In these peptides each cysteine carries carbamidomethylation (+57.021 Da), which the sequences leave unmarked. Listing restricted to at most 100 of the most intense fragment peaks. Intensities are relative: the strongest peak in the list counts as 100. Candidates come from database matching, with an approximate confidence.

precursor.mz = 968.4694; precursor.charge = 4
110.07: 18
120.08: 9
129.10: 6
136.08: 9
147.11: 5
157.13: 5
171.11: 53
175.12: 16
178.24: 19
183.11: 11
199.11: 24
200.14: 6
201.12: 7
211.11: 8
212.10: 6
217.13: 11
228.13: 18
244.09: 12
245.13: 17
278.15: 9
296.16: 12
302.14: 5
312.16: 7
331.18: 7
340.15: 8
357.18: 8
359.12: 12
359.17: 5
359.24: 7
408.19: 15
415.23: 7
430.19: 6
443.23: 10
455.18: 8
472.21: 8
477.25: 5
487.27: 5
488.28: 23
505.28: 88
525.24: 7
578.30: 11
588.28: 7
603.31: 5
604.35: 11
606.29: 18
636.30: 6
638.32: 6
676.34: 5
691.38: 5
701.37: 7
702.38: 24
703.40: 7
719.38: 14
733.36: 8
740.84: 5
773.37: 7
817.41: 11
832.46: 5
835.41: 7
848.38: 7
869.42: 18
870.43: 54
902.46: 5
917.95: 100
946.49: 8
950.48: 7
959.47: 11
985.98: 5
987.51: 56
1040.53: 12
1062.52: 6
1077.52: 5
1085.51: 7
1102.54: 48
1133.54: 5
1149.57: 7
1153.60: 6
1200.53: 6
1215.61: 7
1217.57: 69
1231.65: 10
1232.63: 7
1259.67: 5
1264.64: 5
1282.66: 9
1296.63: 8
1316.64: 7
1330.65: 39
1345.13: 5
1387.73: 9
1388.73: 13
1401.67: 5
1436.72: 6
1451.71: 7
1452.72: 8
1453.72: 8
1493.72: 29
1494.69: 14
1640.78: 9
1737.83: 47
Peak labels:
y1 +K	147.11
y5	505.28
y6 +V	604.35
y7 +V	703.40
y8 +E	832.46
y9 +N	946.49
y12 +EAL	1259.67
y13 +E	1388.73
y16++ +HSG	835.41
y19++ +PFG	985.98
y22++ +GHT	1133.54
y28++	1436.72
y31+++ +EAI	1062.52
b2 +LN	228.13
b3 +E	357.18
b4 +D	472.21
y1-H2O	129.10
b2-NH3	211.11
b3-NH3	340.15
b4-NH3	455.18
a2	200.14
imm H	110.07
imm F	120.08
ID: LNEDLTEAIALGHDLGHTPFGHSGEEALNEVVPGGFK [90%]
Formula: C171H260N46O57; Monoisotopic mass: 3869.8860 Da; Precursor mass error: -9.7 ppm; Backbone bonds with an ion: 16 of 36; Precursor neutral mass: 3869.848 Da; Order not fixed by the main ion series: L1-N2, L5-T6, E7-I9, A10-L15, G16-T18, P19-G21, H22-G24, E26-L28, P33-F36

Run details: Species: Moorella thermoacetica ATCC 39073. The sample: strain: ATCC 39073. Proteins were cut into peptides with trypsin. The mass spectrometer used was Orbitrap Fusion Lumos, with HCD as the fragmentation method.